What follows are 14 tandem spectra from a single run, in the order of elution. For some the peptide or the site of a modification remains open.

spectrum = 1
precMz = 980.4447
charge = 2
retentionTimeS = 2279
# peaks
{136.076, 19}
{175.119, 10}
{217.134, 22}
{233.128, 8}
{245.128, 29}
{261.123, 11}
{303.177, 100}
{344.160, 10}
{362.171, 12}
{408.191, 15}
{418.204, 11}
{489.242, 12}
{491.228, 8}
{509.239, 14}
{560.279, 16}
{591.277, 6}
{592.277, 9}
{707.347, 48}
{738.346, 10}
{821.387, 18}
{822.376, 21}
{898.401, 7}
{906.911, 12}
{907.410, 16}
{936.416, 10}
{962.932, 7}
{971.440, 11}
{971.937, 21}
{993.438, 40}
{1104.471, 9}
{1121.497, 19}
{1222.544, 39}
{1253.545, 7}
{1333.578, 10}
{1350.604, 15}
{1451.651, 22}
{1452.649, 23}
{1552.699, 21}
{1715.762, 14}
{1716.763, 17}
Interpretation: FPYTTQTQGNN(deam)FAADQR
How sure: very likely, 90%
Alternative assignments: FPYTTQTQGN(deam)NFAADQR (long shot, 5%)
Positional isomers that this scan does not fully resolve.
Matched intensity: 99% | Species: Synechocystis sp. | Precursor neutral mass: 1958.875 Da
Peak labels, assuming the first: [(136.076, "imm(Y)"), (175.119, "y1+"), (217.134, "a2+"), (233.128, "internal-PY-CO"), (245.128, "b2+"), (261.123, "internal-PY"), (303.177, "y2+"), (344.160, "internal-PYT-H2O"), (362.171, "internal-PYT"), (408.191, "b3+"), (418.204, "y3+"), (489.242, "y4+"), (491.228, "b4-H2O+"), (509.239, "b4+"), (560.279, "y5+"), (591.277, "internal-PYTTQ"), (592.277, "b5-H2O+"), (707.347, "y6+"), (738.346, "b6+"), (821.387, "b7-H2O+"), (822.376, "y7+"), (898.401, "y16-NH3++"), (906.911, "y16++"), (907.410, "y16++ isotope"), (936.416, "y8+"), (971.440, "parent-H2O++"), (971.937, "parent-NH3++"), (993.438, "y9+"), (1104.471, "y10-NH3+"), (1121.497, "y10+"), (1222.544, "y11+"), (1253.545, "b11+"), (1333.578, "y12-NH3+"), (1350.604, "y12+"), (1451.651, "y13+"), (1452.649, "y13+ isotope"), (1552.699, "y14+"), (1715.762, "y15+"), (1716.763, "y15+ isotope")]

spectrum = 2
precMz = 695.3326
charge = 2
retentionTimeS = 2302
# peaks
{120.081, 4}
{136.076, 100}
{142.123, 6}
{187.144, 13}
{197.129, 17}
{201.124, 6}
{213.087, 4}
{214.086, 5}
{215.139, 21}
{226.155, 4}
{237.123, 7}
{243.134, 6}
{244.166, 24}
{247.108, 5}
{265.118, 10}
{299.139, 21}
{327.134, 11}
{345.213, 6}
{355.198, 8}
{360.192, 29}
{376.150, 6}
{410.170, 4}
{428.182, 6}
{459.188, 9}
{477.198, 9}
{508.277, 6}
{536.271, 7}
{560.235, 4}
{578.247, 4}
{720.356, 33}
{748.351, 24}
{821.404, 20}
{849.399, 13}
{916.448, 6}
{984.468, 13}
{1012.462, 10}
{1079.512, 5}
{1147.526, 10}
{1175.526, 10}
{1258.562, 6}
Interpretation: LTYYT(fo)PDYTPK
How sure: likely, 75%
Alternative assignments: LTYYTPDYT(fo)PK (long shot, 10%); another sequence or form (long shot, 15%)
Positional isomers that this scan does not fully resolve.
Species: Synechocystis sp. | Precursor neutral mass: 1388.651 Da
Peak labels, assuming the first: [(136.076, "imm(Y)"), (187.144, "a2+"), (197.129, "b2-H2O+"), (213.087, "internal-PD"), (215.139, "b2+"), (226.155, "y2-H2O+"), (237.123, "internal-TY-CO"), (244.166, "y2+"), (247.108, "internal-TY-H2O"), (265.118, "internal-TY"), (299.139, "internal-YY-CO"), (327.134, "internal-YY"), (345.213, "y3+"), (360.192, "b3-H2O+"), (376.150, "internal-PDY"), (410.170, "internal-TYY-H2O"), (428.182, "internal-TYY"), (477.198, "internal-PDYT"), (508.277, "y4+"), (720.356, "y6+"), (849.399, "y7+"), (1012.462, "y8+"), (1175.526, "y9+"), (1258.562, "y10-H2O+")]

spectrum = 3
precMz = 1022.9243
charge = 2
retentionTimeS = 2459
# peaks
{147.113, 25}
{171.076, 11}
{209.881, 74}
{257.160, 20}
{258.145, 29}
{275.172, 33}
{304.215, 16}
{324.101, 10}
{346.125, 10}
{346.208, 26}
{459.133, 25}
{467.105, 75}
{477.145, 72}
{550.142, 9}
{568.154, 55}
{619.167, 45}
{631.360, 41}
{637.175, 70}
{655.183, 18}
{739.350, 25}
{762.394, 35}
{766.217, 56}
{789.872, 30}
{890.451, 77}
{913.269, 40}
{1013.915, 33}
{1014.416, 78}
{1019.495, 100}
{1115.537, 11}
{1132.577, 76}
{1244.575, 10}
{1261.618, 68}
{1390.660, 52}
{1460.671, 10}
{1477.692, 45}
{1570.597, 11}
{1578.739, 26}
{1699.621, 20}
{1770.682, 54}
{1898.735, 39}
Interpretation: no peptide assigned
Precursor neutral mass: 2043.834 Da

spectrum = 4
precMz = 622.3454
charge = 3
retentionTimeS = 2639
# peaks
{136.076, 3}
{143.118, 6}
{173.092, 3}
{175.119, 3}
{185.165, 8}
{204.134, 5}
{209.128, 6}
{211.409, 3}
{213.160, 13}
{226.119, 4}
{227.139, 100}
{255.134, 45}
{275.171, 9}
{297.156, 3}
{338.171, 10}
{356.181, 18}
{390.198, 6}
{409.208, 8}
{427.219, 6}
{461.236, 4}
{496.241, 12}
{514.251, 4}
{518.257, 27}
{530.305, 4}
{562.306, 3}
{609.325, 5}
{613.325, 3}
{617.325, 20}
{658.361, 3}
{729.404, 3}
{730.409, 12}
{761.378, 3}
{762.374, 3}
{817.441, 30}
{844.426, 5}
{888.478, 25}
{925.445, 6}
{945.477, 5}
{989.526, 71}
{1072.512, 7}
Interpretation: VLVPQAAQLTN(deam)AQQLNR
How sure: very likely, 90%
Matched intensity: 8% | Species: Synechocystis sp. | Precursor neutral mass: 1864.014 Da
Peak labels: [(175.119, "y1+"), (185.165, "a2+"), (213.160, "b2+"), (530.305, "y4+"), (658.361, "y5+"), (729.404, "y6+"), (844.426, "y7+"), (945.477, "y8+")]

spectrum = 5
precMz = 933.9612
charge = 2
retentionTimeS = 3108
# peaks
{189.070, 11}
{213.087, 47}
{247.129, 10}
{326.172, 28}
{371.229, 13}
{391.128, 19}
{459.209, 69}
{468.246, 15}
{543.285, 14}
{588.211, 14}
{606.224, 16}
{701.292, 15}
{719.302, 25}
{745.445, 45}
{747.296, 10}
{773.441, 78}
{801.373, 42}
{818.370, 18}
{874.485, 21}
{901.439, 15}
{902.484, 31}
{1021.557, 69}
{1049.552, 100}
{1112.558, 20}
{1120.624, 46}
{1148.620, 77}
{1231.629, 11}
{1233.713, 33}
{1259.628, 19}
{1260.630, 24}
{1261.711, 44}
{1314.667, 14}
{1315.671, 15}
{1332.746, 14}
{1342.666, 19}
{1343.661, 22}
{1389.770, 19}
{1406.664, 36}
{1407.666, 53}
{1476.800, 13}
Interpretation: MGSDSGALVFEPSTVT(fo)IK
How sure: toss-up, 45%
Alternative assignments: MGSDSGALVFEPS(fo)TVTIK (long shot, 25%); MGSDSGALVFEPST(fo)VTIK (long shot, 15%); another sequence or form (long shot, 15%)
Positional isomers that this scan does not fully resolve.
Species: Synechocystis sp. | Precursor neutral mass: 1865.908 Da
Peak labels, assuming the first: [(189.070, "b2+"), (371.229, "y3-H2O+"), (391.128, "b4+"), (588.211, "b7-H2O+"), (606.224, "b7+"), (701.292, "b8-H2O+"), (719.302, "b8+"), (773.441, "y7+"), (818.370, "b9+"), (902.484, "y8+"), (1049.552, "y9+"), (1148.620, "y10+"), (1261.711, "y11+"), (1332.746, "y12+"), (1389.770, "y13+"), (1476.800, "y14+")]

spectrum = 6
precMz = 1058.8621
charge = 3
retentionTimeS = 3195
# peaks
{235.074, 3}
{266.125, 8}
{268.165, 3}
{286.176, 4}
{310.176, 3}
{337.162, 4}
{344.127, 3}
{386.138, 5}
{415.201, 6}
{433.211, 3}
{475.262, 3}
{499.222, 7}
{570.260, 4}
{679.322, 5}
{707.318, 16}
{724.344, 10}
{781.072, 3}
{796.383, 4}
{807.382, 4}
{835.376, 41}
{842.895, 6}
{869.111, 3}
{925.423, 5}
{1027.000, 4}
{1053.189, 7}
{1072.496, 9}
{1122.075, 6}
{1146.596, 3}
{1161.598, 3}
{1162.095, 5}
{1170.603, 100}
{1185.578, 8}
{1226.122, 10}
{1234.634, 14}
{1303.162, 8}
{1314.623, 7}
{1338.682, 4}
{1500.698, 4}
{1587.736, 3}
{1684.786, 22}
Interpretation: C(pyrocam)ELLAHQPPESTAILNRDNALLMETAQR
How sure: toss-up, 40%
Alternative assignments: another sequence or form (toss-up, 60%)
Precursor neutral mass: 3173.564 Da
Peak labels: [(266.125, "internal-HQ"), (268.165, "internal-TAI-H2O"), (286.176, "internal-TAI"), (337.162, "internal-AHQ"), (386.138, "b3+"), (475.262, "y4+"), (499.222, "b4+"), (570.260, "b5+"), (679.322, "a6+"), (707.318, "b6+"), (807.382, "a7+"), (835.376, "b7+"), (1053.189, "parent-NH3+++"), (1122.075, "y20++"), (1146.596, "y10+"), (1161.598, "y21-H2O++"), (1162.095, "y21-NH3++"), (1170.603, "y21++"), (1226.122, "y22-NH3++"), (1234.634, "y22++"), (1303.162, "y23++"), (1338.682, "y24++")]

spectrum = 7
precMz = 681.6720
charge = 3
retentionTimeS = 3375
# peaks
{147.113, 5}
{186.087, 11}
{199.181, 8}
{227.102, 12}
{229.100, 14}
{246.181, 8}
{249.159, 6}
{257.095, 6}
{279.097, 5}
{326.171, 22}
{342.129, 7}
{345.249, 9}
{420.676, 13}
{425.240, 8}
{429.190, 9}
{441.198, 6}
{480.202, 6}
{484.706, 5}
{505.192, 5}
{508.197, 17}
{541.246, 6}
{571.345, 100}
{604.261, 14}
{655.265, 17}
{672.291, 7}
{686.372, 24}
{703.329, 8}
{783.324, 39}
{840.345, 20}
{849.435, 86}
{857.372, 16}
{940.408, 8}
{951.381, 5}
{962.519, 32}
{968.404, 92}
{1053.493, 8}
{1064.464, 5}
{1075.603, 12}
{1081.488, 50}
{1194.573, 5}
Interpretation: C(pyrocam)LGGHFQGQLIYDPEVVK
How sure: likely, 75%
Alternative assignments: another sequence or form (long shot, 25%)
Precursor neutral mass: 2041.994 Da
Peak labels: [(147.113, "y1+"), (186.087, "internal-QG"), (227.102, "internal-PE"), (229.100, "a2+"), (246.181, "y2+"), (257.095, "b2+"), (279.097, "internal-YD"), (326.171, "internal-PEV"), (342.129, "internal-DPE"), (345.249, "y3+"), (420.676, "b8++"), (425.240, "internal-PEVV"), (441.198, "internal-DPEV"), (480.202, "a5+"), (484.706, "b9++"), (505.192, "internal-YDPE"), (508.197, "b5+"), (541.246, "b10++"), (571.345, "y5+"), (655.265, "b6+"), (686.372, "y6+"), (783.324, "b7+"), (840.345, "b8+"), (849.435, "y7+"), (940.408, "a9+"), (951.381, "b9-NH3+"), (962.519, "y8+"), (968.404, "b9+"), (1053.493, "a10+"), (1064.464, "b10-NH3+"), (1075.603, "y9+"), (1081.488, "b10+"), (1194.573, "b11+")]

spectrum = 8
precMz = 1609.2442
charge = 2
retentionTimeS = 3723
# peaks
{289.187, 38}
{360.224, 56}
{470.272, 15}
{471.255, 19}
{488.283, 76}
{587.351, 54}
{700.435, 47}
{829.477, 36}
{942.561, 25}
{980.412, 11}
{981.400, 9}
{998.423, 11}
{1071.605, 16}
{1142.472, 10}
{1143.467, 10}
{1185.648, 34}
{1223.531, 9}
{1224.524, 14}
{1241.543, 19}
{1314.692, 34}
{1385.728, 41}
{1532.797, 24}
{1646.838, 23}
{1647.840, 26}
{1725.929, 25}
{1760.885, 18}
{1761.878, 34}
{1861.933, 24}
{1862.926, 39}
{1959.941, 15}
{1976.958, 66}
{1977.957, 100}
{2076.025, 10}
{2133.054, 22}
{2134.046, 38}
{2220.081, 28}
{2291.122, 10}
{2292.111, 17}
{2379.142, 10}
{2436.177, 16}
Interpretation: VNYN(deam)GFSGSASGVN(deam)TNNFAENELELVQAAAK
How sure: long shot, 35%
Alternative assignments: VNYN(deam)GFSGSASGVNTN(deam)NFAENELELVQAAAK (long shot, 15%); VN(deam)YNGFSGSASGVN(deam)TNNFAENELELVQAAAK (long shot, 10%); another sequence or form (toss-up, 40%)
Positional isomers that this scan does not fully resolve.
Precursor neutral mass: 3216.474 Da
Peak labels, assuming the first: [(289.187, "y3+"), (360.224, "y4+"), (471.255, "y5-NH3+"), (488.283, "y5+"), (587.351, "y6+"), (700.435, "y7+"), (829.477, "y8+"), (942.561, "y9+"), (980.412, "b10-H2O+"), (981.400, "b10-NH3+"), (998.423, "b10+"), (1071.605, "y10+"), (1142.472, "b12+"), (1143.467, "b12+ isotope"), (1185.648, "y11+"), (1223.531, "b13-H2O+"), (1224.524, "b13-NH3+"), (1241.543, "b13+"), (1314.692, "y12+"), (1385.728, "y13+"), (1532.797, "y14+"), (1646.838, "y15+"), (1647.840, "y15+ isotope"), (1760.885, "y16+"), (1761.878, "y16+ isotope"), (1861.933, "y17+"), (1862.926, "y17+ isotope"), (1959.941, "y18-NH3+"), (1976.958, "y18+"), (1977.957, "y18+ isotope"), (2076.025, "y19+"), (2133.054, "y20+"), (2134.046, "y20+ isotope"), (2220.081, "y21+"), (2291.122, "y22+"), (2292.111, "y22+ isotope")]

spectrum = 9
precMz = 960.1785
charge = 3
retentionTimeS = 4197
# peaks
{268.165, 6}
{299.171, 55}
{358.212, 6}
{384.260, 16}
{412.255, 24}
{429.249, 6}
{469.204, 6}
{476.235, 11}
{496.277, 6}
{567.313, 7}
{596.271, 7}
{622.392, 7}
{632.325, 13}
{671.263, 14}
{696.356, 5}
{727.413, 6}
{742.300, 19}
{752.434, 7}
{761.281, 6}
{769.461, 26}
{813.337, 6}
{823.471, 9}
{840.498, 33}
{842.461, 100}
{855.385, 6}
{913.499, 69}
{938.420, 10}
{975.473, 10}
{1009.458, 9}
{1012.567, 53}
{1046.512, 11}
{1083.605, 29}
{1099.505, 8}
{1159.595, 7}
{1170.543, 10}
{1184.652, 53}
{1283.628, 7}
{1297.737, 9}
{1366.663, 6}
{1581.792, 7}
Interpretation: ALNLPLFAPDN(deam)AASNAITAVAPLGVEAEK
How sure: toss-up, 45%
Alternative assignments: ALNLPLFAPDNAASN(deam)AITAVAPLGVEAEK (long shot, 35%); another sequence or form (long shot, 20%)
Positional isomers that this scan does not fully resolve.
Species: Synechocystis sp. | Precursor neutral mass: 2877.514 Da
Peak labels, assuming the first: [(268.165, "internal-VAP"), (299.171, "b3+"), (358.212, "internal-PLF"), (384.260, "a4+"), (412.255, "b4+"), (429.249, "internal-PLFA"), (476.235, "y4+"), (496.277, "internal-PLGVE"), (567.313, "internal-PLGVEA"), (622.392, "b6+"), (632.325, "y6+"), (752.434, "b7-NH3+"), (769.461, "b7+"), (823.471, "b8-NH3+"), (840.498, "b8+"), (842.461, "y8+"), (913.499, "y9+"), (1012.567, "y10+"), (1083.605, "y11+"), (1184.652, "y12+"), (1297.737, "y13+"), (1581.792, "b16+")]

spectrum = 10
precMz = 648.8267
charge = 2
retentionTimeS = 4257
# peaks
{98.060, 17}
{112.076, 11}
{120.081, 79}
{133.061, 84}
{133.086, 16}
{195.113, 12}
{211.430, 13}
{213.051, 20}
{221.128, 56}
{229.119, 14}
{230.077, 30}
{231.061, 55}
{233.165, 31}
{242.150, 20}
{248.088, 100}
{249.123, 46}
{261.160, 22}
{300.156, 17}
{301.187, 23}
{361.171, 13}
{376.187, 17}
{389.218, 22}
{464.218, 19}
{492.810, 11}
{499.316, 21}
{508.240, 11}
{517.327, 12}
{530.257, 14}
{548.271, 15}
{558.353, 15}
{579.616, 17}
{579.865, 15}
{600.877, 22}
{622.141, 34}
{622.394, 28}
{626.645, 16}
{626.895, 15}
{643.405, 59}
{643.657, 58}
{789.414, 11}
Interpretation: TFLN(deam)ALQFIDN
How sure: very likely, 95%
Matched intensity: 59% | Species: Synechocystis sp. | Precursor neutral mass: 1295.639 Da
Peak labels: [(120.081, "imm(F)"), (133.061, "y1+"), (221.128, "a2+"), (229.119, "internal-LN(deam)"), (230.077, "y2-H2O+"), (231.061, "y2-NH3+"), (233.165, "internal-FL-CO"), (242.150, "internal-LQ"), (248.088, "y2+"), (249.123, "b2+"), (261.160, "internal-FL"), (300.156, "internal-LN(deam)A"), (361.171, "y3+"), (376.187, "internal-FLN(deam)"), (389.218, "internal-LQF"), (508.240, "y4+"), (530.257, "b5-H2O+"), (548.271, "b5+"), (789.414, "b7+")]

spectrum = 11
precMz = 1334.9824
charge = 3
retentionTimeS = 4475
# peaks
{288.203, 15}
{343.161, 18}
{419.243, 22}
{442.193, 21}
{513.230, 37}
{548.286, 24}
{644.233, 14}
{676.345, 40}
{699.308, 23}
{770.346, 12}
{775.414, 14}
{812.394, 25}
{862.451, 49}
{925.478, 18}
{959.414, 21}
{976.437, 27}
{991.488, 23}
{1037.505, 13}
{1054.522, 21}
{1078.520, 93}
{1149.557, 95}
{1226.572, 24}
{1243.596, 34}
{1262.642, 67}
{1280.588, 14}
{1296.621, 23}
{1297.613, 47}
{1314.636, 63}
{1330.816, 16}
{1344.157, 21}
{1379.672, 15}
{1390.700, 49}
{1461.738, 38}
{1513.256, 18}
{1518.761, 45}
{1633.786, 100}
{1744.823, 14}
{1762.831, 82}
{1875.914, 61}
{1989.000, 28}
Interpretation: VENLSFGDNPGLAPSQEAWLLEN(deam)GAQLASESVQEMLR isolated at M+2
How sure: very likely, 90%
Matched intensity: 90% | Species: Synechocystis sp. | Precursor neutral mass: 4001.925 Da (M+2 peak)
Peak labels: [(288.203, "y2+"), (343.161, "b3+"), (419.243, "y3+"), (442.193, "internal-PSQE"), (513.230, "internal-PSQEA"), (548.286, "y4+"), (676.345, "y5+"), (699.308, "internal-PSQEAW"), (775.414, "y6+"), (862.451, "y7+"), (959.414, "b9-NH3+"), (976.437, "b9+"), (991.488, "y8+"), (1078.520, "y9+"), (1149.557, "y10+"), (1226.572, "b12-NH3+"), (1243.596, "b12+"), (1262.642, "y11+"), (1296.621, "b13-H2O+"), (1297.613, "b13-NH3+"), (1314.636, "b13+"), (1344.157, "y24++"), (1379.672, "y25++"), (1390.700, "y12+"), (1461.738, "y13+"), (1513.256, "y28++"), (1518.761, "y14+"), (1633.786, "y15+"), (1744.823, "y16-H2O+"), (1762.831, "y16+"), (1875.914, "y17+"), (1989.000, "y18+")]

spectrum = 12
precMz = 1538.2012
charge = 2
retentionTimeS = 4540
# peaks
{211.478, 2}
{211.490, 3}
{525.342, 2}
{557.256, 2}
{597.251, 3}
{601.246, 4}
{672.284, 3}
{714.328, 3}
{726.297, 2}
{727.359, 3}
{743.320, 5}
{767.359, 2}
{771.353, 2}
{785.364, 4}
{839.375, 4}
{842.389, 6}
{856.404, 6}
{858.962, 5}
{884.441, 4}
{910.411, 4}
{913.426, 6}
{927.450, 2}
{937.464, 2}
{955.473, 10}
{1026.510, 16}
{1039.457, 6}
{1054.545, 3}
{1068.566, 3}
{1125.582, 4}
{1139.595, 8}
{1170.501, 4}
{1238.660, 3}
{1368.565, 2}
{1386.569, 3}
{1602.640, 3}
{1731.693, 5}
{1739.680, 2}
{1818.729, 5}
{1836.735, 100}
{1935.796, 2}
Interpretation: LDADDAIAAVALVPPSGEEELAEMSESEES isolated at M+1
How sure: very likely, 90%
Matched intensity: 66% | Species: Synechocystis sp. | Precursor neutral mass: 3074.388 Da (M+1 peak)
Peak labels: [(597.251, "internal-PPSGEE"), (601.246, "b6+"), (714.328, "b7+"), (767.359, "b8-H2O+"), (785.364, "b8+"), (856.404, "b9+"), (937.464, "b10-H2O+"), (955.473, "b10+"), (1026.510, "b11+"), (1139.595, "b12+"), (1238.660, "b13+"), (1739.680, "y16+"), (1818.729, "y17-H2O+"), (1836.735, "y17+"), (1935.796, "y18+")]

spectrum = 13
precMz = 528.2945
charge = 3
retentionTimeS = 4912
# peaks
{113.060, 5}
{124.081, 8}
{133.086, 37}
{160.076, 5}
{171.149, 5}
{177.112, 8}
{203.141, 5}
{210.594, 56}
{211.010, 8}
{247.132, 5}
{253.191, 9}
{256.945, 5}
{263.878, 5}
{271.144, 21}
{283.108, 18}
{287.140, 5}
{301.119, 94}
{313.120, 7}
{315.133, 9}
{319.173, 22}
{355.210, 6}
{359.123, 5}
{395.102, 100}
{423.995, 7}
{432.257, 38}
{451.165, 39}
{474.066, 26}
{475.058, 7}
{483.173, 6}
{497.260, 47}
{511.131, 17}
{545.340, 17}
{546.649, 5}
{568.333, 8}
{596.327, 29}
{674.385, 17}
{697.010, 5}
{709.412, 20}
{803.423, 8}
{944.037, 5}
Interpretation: (+26)-LLEDVLAEEILSGR
How sure: very likely, 85%
Alternative assignments: another sequence or form (long shot, 15%)
Matched intensity: 29% | Species: Synechocystis sp. | Precursor neutral mass: 1581.862 Da
Peak labels: [(253.191, "b2+"), (319.173, "y3+"), (432.257, "y4+"), (497.260, "b4+"), (545.340, "y5+"), (568.333, "a5+"), (596.327, "b5+"), (674.385, "y6+"), (709.412, "b6+"), (803.423, "y7+")]

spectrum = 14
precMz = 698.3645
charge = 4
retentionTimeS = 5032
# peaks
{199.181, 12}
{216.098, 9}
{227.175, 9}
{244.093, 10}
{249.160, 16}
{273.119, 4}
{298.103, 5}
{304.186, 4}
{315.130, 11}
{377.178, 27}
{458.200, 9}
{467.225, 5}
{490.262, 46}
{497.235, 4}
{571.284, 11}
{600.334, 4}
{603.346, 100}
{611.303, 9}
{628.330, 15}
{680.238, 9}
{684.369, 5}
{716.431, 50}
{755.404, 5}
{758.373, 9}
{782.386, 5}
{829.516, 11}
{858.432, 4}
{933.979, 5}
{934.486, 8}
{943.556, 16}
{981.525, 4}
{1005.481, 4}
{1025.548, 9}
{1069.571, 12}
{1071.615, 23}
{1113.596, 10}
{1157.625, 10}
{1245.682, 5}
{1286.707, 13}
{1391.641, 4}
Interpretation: TALDNLFTEADQAISQGANLIILSDR isolated at M+1
How sure: very likely, 90%
Matched intensity: 74% | Species: Synechocystis sp. | Precursor neutral mass: 2789.429 Da (M+1 peak)
Peak labels: [(199.181, "internal-LI-CO"), (216.098, "internal-SQ"), (227.175, "internal-LI"), (244.093, "internal-DQ"), (273.119, "y2-NH3+"), (315.130, "internal-ADQ"), (377.178, "y3+"), (490.262, "y4+"), (497.235, "b5-H2O+"), (600.334, "a6+"), (603.346, "y5+"), (611.303, "b6-NH3+"), (628.330, "b6+"), (716.431, "y6+"), (758.373, "b7-NH3+"), (829.516, "y7+"), (858.432, "b8-H2O+"), (943.556, "y8+"), (1005.481, "b9+"), (1071.615, "y10+"), (1286.707, "y12+")]

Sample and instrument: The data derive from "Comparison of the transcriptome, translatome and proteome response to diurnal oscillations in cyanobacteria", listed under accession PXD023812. The sample was taken from Synechocystis sp. PCC 6803 substr. GT-I. The sample: strain: PCC 6803 substrain GT-I; material: cells; medium: BG-11; setting: turbidostat photobioreactor, artificial day-night light regime, 7% CO2. The enzyme used for digestion was trypsin. Mass spectrometer Q Exactive HF, fragmentation HCD.